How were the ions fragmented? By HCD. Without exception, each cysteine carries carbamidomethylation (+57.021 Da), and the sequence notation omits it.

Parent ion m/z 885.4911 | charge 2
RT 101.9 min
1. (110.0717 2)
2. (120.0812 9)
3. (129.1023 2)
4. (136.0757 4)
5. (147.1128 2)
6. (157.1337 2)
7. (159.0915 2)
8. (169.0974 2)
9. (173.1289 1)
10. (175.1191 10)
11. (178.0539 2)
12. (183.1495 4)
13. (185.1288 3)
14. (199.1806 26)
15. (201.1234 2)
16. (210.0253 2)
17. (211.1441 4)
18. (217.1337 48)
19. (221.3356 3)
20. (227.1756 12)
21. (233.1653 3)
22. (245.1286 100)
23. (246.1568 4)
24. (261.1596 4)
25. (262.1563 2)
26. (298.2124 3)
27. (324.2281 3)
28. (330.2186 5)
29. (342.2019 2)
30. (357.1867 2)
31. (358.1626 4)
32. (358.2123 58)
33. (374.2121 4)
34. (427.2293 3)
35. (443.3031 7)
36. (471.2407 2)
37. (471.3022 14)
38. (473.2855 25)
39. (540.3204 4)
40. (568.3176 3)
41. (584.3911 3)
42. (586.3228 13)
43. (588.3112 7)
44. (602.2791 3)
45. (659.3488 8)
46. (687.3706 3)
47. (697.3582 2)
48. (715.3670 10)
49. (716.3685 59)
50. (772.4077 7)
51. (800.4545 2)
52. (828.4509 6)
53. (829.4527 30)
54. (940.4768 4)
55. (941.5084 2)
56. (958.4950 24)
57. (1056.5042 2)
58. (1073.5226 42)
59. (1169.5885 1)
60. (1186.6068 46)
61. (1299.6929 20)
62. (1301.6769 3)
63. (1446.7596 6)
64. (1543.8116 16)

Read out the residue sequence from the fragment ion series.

The uncharged mass of the precursor at m/z 885.4911 (2+) is 1768.968 Da.

y series, C-terminal residue first, counted from water plus a proton (19.018):
y1 175.1191: +156.1013 = R
y2 246.1568: +71.0377 = A
y3 374.2121: +128.0553 = Q
y4 473.2855: +99.0734 = V
y5 588.3112: +115.0257 = D
y6 659.3488: +71.0376 = A
y7 716.3685: +57.0197 = G
y8 829.4527: +113.0842 = L/I
y9 958.4950: +129.0423 = E
y10 1073.5226: +115.0276 = D
y11 1186.6068: +113.0842 = L/I
y12 1299.6929: +113.0861 = L/I
y13 1446.7596: +147.0667 = F
y14 1543.8116: +97.0520 = P
Spacing between the final y ion and MH+: 226.16 = a mass that would fit L/I + L/I

Series: b; read from: N-terminus; start: a proton (1.007):
b2 227.1756: +226.1683 = a mass that would fit L/I + L/I
b3 324.2281: +97.0525 = P

From these steps alone: [226.1683 Da]PFLLDELGADVQAR. Each L may be isoleucine.

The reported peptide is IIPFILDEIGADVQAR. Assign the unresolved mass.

226.1683 = II (calculated 226.168)
Peptide mass: 1768.972 Da (calculated).

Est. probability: 0.99
Labelled peaks: 245.1286 [PF internal] | 716.3685 [y7] | 358.2123 [IPF internal] | 217.1337 [PF-28 internal] | 1186.6068 [y11] | 1073.5226 [y10] | 829.4527 [y8] | 199.1806 [a2] | 473.2855 [y4] | 958.4950 [y9] | 1299.6929 [y12] | 1543.8116 [y14] | 586.3228 [PFILD internal] | 227.1756 [b2] | 715.3670 [y13-17^2+] | 175.1191 [y1] | 120.0812 [imm. F] | 659.3488 [y6] | 588.3112 [y5] | 772.4077 [y14^2+] | 1446.7596 [y13] | 940.4768 [y9-18] | 358.1626 [LDE internal] | 374.2121 [y3] | 261.1596 [FI internal] | 211.1441 [IP internal] | 183.1495 [IP-28 internal] | 246.1568 [y2] | 233.1653 [FI-28 internal] | 324.2281 [b3] | 342.2019 [ILD internal] | 471.2407 [y9-17^2+] | 1056.5042 [y10-17] | 357.1867 [y3-17] | 1169.5885 [y11-17]